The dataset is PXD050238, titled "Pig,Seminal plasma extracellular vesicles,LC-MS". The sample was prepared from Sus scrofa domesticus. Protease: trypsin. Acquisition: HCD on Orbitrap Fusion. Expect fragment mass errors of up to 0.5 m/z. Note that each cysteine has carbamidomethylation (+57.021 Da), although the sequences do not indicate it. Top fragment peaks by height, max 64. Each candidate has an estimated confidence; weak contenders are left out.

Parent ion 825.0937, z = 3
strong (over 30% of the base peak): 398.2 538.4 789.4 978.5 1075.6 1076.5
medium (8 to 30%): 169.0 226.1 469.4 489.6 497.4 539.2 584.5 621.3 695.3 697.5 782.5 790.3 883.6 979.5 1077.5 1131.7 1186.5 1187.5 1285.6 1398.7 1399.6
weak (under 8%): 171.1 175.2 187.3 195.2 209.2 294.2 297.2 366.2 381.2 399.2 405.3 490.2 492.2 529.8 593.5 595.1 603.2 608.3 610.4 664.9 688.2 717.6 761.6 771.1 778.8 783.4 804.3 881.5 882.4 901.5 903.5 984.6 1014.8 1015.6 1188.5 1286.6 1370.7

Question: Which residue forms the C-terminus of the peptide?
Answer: Arginine [R].

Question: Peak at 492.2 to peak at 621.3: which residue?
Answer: Observed 129.1, residue mass 129.0, matched to glutamate (E).

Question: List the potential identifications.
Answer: HGPISEPAPQGDVLPPVSSPQAHR [0.99]

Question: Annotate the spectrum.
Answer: 538.4 = y10^2, 1075.6 = y10, 789.4 = b8, 978.5 = y9, 1076.5 = y10+i, 1186.5 = b12, 621.3 = b6, 1398.7 = b14, 1285.6 = b13, 790.3 = b8+i, 782.5 = y7, 1187.5 = b12+i, 979.5 = y9+i, 695.3 = y6, 1399.6 = b14+i, 1286.6 = b13+i, 608.3 = y5, 881.5 = y8, 405.3 = b4, 492.2 = b5, 783.4 = y7+i, 175.2 = y1, 882.4 = y8+i, 294.2 = y2-H2O, 195.2 = b2, 366.2 = y3-NH3, 603.2 = b6-H2O

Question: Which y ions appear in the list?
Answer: y1, y5, y6, y7, y8, y9 and y10.

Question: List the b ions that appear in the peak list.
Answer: b2, b4, b5, b6, b8, b12, b13 and b14.

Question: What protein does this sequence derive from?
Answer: Epidermal growth factor receptor kinase substrate 8-like protein 2 (EPS8L2, A0A5G2QJE4), residues 648 to 671; the same sequence is also encoded elsewhere (other genes: 1).